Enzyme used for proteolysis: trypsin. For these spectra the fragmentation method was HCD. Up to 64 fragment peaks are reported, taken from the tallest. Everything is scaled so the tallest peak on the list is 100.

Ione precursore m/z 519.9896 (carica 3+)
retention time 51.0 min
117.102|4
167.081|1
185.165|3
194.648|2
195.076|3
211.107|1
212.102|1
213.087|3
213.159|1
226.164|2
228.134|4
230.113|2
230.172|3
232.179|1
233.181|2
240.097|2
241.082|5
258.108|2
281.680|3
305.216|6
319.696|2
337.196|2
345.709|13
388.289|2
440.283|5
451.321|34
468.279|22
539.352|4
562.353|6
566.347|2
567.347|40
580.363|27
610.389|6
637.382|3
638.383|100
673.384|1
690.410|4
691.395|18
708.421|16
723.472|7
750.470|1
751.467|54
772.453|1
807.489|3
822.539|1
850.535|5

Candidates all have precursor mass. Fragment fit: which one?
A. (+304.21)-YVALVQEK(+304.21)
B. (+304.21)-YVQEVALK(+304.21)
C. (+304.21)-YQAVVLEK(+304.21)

(A)
Counting the matched b and y ions gives 10 for A, 4 for B and 4 for C.

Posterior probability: 0.90
Runners-up: (+304.21)-YVAIVQEK(+304.21) (0.05)
Fragment ions (best match): 185.165 = int LV-CO; 213.159 = int LV; 226.164 = y1(2+); 228.134 = int VQ; 230.113 = int QE-CO; 240.097 = int QE-H2O; 258.108 = int QE; 281.680 = y2-H2O(2+); 305.216 = tag ion; 345.709 = y3-H2O(2+); 440.283 = a1; 451.321 = y1; 468.279 = b1; 539.352 = a2; 562.353 = y2-H2O; 567.347 = b2; 580.363 = y2; 610.389 = a3; 638.383 = b3; 690.410 = y3-H2O; 691.395 = y3-NH3; 708.421 = y3; 723.472 = a4; 751.467 = b4; 807.489 = y4; 822.539 = a5; 850.535 = b5